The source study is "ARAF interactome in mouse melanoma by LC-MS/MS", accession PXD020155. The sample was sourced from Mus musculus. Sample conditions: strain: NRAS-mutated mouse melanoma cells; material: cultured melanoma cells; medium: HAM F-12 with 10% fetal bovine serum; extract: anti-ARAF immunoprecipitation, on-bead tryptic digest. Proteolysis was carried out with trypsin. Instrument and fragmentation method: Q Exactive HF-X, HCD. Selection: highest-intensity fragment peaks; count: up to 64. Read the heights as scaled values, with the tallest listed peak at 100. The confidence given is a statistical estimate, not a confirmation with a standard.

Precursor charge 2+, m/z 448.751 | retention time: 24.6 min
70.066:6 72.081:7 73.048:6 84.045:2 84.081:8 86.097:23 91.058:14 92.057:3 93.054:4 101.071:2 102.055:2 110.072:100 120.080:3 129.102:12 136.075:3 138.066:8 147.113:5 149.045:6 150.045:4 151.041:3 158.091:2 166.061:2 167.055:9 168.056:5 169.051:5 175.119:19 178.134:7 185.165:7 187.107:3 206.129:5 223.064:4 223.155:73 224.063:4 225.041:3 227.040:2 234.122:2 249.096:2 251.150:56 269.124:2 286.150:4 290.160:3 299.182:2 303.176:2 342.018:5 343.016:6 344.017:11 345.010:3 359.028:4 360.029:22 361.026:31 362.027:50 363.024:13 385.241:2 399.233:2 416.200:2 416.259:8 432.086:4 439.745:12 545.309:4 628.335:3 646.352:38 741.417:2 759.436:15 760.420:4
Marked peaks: 175.119 [y1 +R]; 303.176 [y2 +Q]; 416.259 [y3 +L]; 545.309 [y4 +E]; 646.352 [y5 +T]; 759.436 [y6 +L]; 251.150 [b2 +HL]; 158.091 [y1-17]; 286.150 [y2-17]; 399.233 [y3-17]; 223.155 [a2]; 439.745 [precursor-18^2]; 84.045 [Imm-E-18]; 86.097 [Imm-L/I]; 101.071 [Imm-Q]; 102.055 [Imm-E]; 110.072 [Imm-H]
Best hit: HLTELQR (confident)
Modified residues: none | Monoisotopic mass: 895.4876 Da | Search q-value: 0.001 | Protein match: 2-oxoglutarate dehydrogenase complex component E1 (Ogdh, Q60597) | Protein's organism: Mus musculus | Measured neutral mass: 895.487 Da | Cleavage: one end was not made by the enzyme | Order taken from the database: none